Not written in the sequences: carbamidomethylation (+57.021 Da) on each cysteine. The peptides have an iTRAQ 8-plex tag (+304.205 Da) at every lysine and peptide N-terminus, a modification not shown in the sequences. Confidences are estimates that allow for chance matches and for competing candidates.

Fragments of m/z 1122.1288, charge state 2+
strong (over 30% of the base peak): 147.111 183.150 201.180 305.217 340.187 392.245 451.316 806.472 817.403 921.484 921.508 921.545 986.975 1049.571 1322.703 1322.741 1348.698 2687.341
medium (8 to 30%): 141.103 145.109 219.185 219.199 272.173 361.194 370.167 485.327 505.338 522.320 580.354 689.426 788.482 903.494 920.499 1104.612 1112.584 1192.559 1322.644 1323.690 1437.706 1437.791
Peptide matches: {"SITTVDPLASSTWEK": "fairly high"}
Mods: only the fixed ones
Formula: C86[13C]14H163N23[15N]2O32
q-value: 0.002
Precursor neutral mass: 2242.243 Da
Identified fragments: 921.508 [b6]; 451.316 [y1]; 1322.741 [y9]; 392.245 [b1]; 505.338 [b2]; 788.482 [b5-H2O]; 580.354 [y2]; 903.494 [b6-H2O]; 1112.584 [y7]; 689.426 [b4-H2O]

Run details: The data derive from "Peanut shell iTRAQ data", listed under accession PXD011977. The sample comes from Arachis hypogaea. The protease here was trypsin. Instrument = TripleTOF 5600.